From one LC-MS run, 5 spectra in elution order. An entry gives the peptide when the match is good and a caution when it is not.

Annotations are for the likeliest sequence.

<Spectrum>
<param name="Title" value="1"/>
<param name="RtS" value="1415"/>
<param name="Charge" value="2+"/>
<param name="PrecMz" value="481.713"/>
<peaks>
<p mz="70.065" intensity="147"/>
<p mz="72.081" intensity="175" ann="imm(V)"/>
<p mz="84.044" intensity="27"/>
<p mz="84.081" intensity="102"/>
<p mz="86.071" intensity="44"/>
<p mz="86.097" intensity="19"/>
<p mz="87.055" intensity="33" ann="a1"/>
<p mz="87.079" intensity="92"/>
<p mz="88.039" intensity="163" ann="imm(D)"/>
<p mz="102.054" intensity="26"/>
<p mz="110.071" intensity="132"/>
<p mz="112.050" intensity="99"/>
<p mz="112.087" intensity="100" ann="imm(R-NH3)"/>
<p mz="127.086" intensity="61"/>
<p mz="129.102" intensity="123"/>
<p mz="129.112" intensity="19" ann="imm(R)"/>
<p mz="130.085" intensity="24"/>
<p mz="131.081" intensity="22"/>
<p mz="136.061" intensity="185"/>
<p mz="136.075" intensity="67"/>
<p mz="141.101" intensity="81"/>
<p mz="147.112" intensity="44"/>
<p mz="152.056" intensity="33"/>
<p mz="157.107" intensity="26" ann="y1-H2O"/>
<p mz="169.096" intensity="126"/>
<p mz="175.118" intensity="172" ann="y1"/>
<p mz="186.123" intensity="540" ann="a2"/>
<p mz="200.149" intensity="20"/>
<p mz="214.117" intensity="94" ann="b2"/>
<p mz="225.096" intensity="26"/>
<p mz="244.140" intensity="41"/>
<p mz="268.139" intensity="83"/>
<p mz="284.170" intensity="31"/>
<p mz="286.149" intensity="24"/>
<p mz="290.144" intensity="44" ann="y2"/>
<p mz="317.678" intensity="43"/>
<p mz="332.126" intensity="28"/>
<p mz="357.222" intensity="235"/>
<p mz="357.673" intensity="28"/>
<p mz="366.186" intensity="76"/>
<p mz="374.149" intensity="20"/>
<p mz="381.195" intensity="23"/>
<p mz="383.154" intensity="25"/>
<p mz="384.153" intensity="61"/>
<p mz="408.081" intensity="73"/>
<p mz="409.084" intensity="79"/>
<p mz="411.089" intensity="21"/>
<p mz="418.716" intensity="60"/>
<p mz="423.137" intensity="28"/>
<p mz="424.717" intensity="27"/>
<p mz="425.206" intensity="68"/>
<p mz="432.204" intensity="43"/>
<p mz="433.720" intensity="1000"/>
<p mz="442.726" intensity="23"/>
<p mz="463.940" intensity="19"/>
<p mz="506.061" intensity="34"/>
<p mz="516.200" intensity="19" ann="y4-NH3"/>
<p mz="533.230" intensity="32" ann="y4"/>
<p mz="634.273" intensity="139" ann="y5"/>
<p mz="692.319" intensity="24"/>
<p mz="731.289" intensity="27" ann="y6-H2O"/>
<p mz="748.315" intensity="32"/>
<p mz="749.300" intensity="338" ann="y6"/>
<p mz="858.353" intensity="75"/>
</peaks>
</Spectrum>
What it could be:
1. NVDTNQ[Deamidated]DR, 0.70
2. NVDTN[Deamidated]QDR, 0.25
The peaks do not settle the modification site.

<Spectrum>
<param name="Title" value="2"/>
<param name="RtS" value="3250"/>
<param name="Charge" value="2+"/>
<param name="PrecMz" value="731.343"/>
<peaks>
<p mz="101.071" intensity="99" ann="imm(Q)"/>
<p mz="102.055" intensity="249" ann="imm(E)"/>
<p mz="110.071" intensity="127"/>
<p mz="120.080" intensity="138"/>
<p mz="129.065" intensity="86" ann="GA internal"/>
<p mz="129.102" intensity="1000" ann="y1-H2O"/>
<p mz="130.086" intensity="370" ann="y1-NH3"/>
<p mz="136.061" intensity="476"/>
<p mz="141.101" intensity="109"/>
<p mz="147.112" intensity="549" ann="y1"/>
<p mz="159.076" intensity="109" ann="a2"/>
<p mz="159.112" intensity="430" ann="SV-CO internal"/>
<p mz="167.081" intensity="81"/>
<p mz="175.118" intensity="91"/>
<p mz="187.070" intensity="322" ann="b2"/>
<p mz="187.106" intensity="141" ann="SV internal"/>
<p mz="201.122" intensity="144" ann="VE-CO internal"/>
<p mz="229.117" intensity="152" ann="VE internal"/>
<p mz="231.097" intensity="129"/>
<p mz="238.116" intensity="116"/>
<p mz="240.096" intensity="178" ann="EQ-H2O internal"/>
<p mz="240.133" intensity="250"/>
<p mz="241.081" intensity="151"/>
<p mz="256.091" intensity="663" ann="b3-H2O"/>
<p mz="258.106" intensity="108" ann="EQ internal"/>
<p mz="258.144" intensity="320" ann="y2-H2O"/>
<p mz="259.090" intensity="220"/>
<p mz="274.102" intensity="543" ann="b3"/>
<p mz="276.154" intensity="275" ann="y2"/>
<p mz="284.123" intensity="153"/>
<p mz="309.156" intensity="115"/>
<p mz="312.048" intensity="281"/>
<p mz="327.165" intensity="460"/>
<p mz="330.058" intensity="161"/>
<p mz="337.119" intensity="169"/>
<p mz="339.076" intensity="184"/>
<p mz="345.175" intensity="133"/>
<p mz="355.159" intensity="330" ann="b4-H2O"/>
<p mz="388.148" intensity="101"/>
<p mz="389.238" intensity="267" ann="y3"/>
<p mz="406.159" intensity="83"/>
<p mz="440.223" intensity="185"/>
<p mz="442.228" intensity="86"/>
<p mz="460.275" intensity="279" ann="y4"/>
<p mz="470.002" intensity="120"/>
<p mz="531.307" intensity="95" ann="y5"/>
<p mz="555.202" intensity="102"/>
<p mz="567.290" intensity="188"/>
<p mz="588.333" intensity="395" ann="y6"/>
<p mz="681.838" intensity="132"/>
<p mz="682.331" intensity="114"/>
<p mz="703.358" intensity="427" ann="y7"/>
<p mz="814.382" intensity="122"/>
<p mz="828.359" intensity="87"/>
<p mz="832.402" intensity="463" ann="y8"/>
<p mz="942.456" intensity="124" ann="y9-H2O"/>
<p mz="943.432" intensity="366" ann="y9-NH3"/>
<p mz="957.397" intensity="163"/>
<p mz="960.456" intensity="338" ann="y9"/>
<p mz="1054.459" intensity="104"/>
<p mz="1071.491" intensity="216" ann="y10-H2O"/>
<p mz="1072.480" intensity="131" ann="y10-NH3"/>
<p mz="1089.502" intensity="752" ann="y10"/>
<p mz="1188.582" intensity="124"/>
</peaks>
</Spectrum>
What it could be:
1. ADSVEQQ[Deamidated]DGAALEK, 0.98
Molecular formula: C59H96N16O27
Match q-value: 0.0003
Stretches of unproven order: A1-D2

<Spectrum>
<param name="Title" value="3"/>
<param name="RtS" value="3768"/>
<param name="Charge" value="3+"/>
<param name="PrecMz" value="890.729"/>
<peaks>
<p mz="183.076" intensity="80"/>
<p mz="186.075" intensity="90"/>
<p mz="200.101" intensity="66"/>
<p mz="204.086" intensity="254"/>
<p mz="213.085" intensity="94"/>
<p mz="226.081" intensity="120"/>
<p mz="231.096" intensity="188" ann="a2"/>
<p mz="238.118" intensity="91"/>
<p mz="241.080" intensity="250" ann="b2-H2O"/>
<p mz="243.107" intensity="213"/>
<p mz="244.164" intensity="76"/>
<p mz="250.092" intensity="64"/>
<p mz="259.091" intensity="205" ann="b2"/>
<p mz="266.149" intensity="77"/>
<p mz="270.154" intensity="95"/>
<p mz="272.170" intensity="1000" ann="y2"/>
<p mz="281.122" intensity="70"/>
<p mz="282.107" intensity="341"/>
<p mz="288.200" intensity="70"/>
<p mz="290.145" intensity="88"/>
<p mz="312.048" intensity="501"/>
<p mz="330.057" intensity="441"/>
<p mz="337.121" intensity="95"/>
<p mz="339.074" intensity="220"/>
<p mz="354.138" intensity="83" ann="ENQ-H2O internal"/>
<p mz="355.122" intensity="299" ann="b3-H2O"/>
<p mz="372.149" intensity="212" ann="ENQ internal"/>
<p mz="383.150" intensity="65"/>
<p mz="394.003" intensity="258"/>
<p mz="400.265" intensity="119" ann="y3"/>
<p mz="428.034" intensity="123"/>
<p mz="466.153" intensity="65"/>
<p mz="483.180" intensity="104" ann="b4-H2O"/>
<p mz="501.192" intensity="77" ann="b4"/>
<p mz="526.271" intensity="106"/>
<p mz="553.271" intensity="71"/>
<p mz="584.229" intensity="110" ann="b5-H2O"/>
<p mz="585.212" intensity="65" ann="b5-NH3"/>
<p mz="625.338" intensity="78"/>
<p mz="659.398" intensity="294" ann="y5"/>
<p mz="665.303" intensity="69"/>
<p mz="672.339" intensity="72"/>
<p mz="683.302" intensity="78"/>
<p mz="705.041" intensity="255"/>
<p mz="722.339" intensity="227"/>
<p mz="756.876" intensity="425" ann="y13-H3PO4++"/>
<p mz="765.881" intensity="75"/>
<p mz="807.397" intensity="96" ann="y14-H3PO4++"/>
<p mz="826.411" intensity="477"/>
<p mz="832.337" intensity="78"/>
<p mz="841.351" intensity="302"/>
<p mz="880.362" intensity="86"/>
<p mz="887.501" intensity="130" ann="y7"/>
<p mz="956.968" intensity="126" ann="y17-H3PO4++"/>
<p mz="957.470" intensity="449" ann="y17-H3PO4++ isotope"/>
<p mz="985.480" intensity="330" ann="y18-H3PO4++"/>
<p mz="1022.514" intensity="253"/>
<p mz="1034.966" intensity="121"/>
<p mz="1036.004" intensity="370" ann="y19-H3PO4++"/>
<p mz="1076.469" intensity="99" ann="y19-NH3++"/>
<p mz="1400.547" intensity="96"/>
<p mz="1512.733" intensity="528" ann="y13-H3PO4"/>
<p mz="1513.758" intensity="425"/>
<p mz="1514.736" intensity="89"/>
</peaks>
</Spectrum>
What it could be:
1. EENQTGPTTTPS[Phospho]DTQDLDMKKPR with an M+1 precursor, 0.60
2. EENQTGPTTTPSDT[Phospho]QDLDMKKPR with an M+1 precursor, 0.25
The peaks do not settle the modification site.

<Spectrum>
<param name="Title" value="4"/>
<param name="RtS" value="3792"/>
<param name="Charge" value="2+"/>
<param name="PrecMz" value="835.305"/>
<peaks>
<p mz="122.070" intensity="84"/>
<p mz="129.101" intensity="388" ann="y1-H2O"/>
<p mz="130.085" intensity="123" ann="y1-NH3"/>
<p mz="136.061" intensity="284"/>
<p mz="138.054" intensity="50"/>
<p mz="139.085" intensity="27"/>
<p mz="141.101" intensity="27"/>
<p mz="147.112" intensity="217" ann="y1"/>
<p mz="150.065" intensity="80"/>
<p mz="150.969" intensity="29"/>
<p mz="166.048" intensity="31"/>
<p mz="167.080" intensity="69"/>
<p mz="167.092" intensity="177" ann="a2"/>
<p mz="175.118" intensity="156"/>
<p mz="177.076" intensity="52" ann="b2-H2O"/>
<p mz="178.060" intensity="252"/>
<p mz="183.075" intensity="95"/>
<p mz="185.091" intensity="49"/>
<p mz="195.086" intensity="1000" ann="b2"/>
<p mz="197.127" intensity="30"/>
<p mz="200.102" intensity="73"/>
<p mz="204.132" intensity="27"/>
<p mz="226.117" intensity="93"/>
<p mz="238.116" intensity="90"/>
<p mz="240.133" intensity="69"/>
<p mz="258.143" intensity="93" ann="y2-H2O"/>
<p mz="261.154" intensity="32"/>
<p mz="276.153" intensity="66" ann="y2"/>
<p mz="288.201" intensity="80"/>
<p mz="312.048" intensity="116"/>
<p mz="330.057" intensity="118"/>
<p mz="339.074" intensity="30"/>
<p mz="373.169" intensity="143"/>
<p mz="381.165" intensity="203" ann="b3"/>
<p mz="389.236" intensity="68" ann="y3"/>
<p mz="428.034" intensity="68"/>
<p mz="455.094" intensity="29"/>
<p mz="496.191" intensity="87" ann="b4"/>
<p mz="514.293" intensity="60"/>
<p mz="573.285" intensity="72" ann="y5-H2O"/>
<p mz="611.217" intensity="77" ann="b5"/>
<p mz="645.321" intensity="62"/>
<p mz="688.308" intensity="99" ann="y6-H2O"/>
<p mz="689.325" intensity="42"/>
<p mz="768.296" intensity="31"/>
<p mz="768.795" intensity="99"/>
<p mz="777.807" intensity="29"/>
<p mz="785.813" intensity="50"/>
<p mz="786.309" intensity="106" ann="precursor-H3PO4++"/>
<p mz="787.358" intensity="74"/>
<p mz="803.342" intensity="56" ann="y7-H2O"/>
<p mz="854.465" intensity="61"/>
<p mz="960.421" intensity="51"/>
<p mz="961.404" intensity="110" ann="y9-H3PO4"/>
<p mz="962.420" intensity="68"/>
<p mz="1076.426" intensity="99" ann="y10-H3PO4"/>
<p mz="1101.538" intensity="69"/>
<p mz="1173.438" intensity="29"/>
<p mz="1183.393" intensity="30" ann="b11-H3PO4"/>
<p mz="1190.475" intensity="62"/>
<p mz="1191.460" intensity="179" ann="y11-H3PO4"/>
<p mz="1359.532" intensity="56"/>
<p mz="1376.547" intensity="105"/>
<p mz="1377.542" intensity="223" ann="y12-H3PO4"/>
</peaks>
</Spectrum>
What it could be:
1. GHWDDGT[Phospho]N[Deamidated]DSDLEK, 0.65
2. GHWDDGTNDS[Phospho]DLEK with an M+1 precursor, 0.20

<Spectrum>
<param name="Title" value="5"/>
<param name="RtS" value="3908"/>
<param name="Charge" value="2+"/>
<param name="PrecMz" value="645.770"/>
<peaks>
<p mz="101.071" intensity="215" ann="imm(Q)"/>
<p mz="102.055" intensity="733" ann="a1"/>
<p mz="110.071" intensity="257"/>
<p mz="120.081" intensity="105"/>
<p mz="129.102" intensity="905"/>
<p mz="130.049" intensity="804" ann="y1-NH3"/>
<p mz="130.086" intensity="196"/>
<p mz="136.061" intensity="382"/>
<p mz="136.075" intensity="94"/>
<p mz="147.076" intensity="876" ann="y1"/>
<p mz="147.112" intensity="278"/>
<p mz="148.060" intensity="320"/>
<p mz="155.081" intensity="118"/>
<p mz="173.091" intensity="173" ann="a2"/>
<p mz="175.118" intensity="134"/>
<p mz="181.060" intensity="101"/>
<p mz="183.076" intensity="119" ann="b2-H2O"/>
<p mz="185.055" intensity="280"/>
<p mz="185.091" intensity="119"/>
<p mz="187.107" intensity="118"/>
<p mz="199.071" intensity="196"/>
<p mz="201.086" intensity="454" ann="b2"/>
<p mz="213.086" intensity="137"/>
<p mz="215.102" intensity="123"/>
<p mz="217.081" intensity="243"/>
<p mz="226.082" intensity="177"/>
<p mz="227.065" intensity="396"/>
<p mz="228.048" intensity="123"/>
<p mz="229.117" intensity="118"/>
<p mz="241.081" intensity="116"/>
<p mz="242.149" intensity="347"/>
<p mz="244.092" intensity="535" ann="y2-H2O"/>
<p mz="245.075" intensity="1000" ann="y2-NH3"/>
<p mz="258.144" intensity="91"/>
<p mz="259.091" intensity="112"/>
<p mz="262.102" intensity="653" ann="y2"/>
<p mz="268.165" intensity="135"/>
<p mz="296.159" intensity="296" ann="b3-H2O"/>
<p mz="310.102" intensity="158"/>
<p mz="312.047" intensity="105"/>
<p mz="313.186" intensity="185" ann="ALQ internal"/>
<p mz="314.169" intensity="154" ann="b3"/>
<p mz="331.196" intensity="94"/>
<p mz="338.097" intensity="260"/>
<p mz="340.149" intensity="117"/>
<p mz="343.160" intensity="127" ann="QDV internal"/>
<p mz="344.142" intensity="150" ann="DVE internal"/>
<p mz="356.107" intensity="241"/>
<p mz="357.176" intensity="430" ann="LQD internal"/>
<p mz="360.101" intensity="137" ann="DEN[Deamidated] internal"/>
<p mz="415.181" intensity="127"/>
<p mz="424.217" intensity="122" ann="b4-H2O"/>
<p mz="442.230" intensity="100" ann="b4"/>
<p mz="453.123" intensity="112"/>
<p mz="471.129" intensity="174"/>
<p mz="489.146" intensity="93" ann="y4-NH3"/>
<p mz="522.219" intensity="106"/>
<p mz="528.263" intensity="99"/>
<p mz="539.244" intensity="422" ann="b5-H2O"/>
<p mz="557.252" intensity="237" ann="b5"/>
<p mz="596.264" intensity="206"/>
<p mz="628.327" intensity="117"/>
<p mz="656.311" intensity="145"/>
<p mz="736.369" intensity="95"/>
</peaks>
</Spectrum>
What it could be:
1. EALQDVEDEN[Deamidated]Q, 0.65
2. EALQDVEDENQ[Deamidated], 0.35
The peaks do not settle the modification site.

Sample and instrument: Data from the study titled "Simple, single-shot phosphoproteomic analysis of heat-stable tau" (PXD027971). Organisms in this study: Macaca mulatta and Rattus norvegicus. Digested with trypsin. Data acquired on Q Exactive.